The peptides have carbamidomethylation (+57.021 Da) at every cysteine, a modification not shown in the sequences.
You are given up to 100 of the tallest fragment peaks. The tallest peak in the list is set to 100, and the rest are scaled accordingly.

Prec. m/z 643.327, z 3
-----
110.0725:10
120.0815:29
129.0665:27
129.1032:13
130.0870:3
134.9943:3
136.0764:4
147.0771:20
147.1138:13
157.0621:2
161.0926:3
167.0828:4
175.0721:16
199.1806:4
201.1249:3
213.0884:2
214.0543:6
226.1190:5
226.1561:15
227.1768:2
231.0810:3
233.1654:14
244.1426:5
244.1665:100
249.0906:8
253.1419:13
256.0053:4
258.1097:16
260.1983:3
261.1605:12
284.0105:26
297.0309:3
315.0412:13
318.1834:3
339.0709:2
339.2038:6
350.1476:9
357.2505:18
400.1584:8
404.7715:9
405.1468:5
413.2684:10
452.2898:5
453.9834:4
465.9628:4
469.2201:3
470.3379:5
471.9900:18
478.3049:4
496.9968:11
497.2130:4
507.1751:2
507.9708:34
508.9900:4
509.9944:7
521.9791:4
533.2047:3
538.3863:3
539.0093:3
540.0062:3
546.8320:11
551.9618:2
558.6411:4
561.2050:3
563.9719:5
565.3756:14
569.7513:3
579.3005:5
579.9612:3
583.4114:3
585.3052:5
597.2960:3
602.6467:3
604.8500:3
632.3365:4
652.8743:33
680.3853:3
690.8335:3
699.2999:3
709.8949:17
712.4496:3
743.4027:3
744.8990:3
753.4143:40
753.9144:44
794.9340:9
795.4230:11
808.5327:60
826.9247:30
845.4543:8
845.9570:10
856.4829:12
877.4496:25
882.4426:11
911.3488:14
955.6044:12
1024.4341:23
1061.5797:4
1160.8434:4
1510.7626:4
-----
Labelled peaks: 110.0725 [immonium H]; 120.0815 [immonium F]; 129.1032 [y1-H2O]; 130.0870 [y1-NH3]; 147.0771 [a2]; 147.1138 [y1]; 157.0621 [b2-H2O]; 175.0721 [b2]; 199.1806 [int LL-CO]; 213.0884 [int PD]; 226.1190 [int PQ]; 226.1561 [y2-H2O]; 227.1768 [int LL]; 231.0810 [int TM[Oxidation]-H2O]; 244.1665 [y2]; 249.0906 [int TM[Oxidation]]; 258.1097 [b3-H2O]; 339.2038 [int PQL]; 350.1476 [int PDH]; 357.2505 [y3]; 404.7715 [y7^2+]; 405.1468 [b4-H2O]; 452.2898 [int PQLL]; 470.3379 [y4]; 478.3049 [y8^2+]; 497.2130 [int PDHF]; 546.8320 [y9^2+]; 565.3756 [int PQLLL]; 583.4114 [y5]; 585.3052 [y15^3+]; 652.8743 [y11^2+]; 709.8949 [y12^2+]; 744.8990 [y13-NH3^2+]; 753.4143 [y13^2+]; 753.9144 [y13^2+ isotope]; 794.9340 [y14-CH4SO^2+]; 808.5327 [y7]; 826.9247 [y14^2+]; 845.4543 [y15-CH4SO^2+]; 845.9570 [y15-CH4SO^2+ isotope]; 877.4496 [y15^2+]; 955.6044 [y8]
Best hit: SSTM[Oxidation]SNPDHFPQLLLPK
Match confidence: high
Mods: oxidation on M4
Protein's organism: Homo sapiens
Order taken from the database: P7-D8, P11-Q12

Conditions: The sample derives from Homo sapiens. The digesting enzyme was trypsin. How were the ions fragmented? By HCD.